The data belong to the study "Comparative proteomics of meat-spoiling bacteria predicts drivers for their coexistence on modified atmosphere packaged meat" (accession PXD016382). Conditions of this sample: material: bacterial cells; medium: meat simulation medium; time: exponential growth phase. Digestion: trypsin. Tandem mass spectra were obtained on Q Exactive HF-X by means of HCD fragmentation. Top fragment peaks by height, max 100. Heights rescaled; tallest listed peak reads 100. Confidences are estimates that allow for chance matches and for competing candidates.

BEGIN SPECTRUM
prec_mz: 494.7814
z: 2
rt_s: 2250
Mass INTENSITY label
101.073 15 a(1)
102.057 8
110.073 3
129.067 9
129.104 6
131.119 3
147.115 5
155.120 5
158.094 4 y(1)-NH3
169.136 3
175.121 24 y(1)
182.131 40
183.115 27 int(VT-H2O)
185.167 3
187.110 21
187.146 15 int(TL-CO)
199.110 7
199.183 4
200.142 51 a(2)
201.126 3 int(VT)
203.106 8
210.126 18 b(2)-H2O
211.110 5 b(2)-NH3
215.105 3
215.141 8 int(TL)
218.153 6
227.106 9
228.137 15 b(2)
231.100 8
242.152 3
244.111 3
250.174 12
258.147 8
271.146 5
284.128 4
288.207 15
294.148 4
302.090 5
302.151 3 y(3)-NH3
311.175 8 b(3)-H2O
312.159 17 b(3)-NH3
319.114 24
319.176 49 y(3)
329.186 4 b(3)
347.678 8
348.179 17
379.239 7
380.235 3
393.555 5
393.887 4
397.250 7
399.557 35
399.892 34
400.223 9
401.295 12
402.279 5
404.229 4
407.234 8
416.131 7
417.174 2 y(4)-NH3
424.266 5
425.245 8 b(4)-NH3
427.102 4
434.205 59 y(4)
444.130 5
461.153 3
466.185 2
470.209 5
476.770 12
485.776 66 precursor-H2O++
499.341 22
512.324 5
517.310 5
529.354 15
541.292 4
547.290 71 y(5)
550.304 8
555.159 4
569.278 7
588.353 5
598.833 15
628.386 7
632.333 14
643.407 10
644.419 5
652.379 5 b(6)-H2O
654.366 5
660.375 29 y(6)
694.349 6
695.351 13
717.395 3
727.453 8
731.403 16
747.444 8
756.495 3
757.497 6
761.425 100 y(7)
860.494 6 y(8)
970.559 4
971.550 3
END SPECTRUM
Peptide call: QVTLIDSGR
How sure: near certain, 99%
Close rivals: none found
Mods: none
Elemental formula: C41H73N13O15
Precursor mass error: +13.5 ppm
Share of listed intensity explained: 49%
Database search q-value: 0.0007
Source protein: Multifunctional fusion protein (murI, A0AB35FY57)
Peptide ends: one end was not made by the enzyme